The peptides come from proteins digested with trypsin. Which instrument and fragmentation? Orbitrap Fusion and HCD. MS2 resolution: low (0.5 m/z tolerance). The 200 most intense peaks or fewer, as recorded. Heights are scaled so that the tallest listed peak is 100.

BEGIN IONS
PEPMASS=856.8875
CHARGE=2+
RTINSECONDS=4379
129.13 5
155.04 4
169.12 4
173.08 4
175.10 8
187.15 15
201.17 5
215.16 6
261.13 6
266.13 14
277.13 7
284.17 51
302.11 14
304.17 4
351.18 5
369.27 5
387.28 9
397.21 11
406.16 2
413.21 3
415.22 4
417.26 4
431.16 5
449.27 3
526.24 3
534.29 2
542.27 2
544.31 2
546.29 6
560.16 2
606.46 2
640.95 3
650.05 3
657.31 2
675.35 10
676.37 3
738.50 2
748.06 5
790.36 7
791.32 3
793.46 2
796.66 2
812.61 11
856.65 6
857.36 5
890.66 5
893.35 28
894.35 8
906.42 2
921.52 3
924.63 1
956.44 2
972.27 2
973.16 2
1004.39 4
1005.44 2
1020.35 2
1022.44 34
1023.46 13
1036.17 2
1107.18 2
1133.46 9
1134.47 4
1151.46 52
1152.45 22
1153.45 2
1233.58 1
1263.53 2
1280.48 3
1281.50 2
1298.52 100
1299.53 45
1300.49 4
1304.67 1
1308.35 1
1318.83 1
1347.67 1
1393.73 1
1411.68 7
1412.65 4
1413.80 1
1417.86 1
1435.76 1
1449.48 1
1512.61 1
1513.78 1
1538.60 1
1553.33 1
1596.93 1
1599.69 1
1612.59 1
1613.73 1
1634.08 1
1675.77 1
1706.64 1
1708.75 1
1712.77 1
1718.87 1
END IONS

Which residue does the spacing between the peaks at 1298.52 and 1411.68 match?
Here the gap is 113.16, a match for leucine or isoleucine (L/I) with its residue mass of 113.08.

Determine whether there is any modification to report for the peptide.
Negative.

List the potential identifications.
  LSTIFEECDEELER (confidence 0.99)

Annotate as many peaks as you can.
y10 at 1298.52, y9 at 1151.46, b3-H2O at 284.17, y10 13C at 1299.53, y8 at 1022.44, y7 at 893.35, y9 13C at 1152.45, b3 at 302.11, y8 13C at 1023.46, b4-H2O at 397.21, y5 at 675.35, a4 at 387.28, y9-H2O at 1133.46, y1 at 175.10, y7 13C at 894.35, y11 at 1411.68, y6 at 790.36, y4 at 546.29, b2 at 201.17, b4 at 415.22, y8-H2O at 1004.39, a2 at 173.08, y11 13C at 1412.65, y3 at 417.26, y2 at 304.17, y10-H2O at 1280.48, y6 13C at 791.32, y5 13C at 676.37, b5-H2O at 544.31, a5 at 534.29, y5-H2O at 657.31

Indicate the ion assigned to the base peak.
The signal at m/z 1298.52 is annotated y10: the last 10 residues (FEECDEELER), charge 1+.